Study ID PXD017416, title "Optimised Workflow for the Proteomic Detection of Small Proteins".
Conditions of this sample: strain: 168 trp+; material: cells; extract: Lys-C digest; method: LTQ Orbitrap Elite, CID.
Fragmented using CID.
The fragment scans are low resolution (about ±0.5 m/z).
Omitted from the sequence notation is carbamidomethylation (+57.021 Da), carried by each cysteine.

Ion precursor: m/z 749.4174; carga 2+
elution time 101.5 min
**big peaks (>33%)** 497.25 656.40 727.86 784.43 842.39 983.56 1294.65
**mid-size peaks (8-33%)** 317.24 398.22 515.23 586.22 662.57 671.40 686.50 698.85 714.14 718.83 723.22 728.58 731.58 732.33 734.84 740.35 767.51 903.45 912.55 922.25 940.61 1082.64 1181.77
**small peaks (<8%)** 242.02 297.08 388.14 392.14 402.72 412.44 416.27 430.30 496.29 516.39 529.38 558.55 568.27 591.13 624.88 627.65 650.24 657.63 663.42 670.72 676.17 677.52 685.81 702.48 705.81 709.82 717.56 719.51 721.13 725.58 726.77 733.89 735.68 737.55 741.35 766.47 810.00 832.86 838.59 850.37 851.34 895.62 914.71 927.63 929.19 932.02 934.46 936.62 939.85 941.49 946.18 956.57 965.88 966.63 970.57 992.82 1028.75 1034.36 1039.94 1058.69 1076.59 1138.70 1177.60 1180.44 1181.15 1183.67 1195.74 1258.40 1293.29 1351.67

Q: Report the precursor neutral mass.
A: 1496.820 Da, found by subtracting 1.00728 from the m/z and multiplying the difference by 2.

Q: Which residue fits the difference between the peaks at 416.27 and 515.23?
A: The residue matching the gap of 98.96 is valine (V), residue mass 99.07.

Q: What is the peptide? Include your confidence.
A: DQDLNQIGVVLVGK - almost certain

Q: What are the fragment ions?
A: {"398.22": "y4-H2O+", "416.27": "y4+", "497.25": "y5-H2O+", "515.23": "y5+", "516.39": "y5+ M+1", "568.27": "b5-H2O+", "586.22": "b5+", "671.40": "y7+", "714.14": "b6+", "740.35": "precursor-H2O++", "767.51": "y8-NH3+", "784.43": "y8+", "895.62": "y9-NH3+", "912.55": "y9+", "983.56": "b9+", "1082.64": "b10+", "1177.60": "b11-H2O+", "1195.74": "b11+", "1294.65": "b12+", "1351.67": "b13+"}

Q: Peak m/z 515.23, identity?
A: m/z 515.23 is assigned as y5+, that is, the last 5 residues (VLVGK), charge 1+.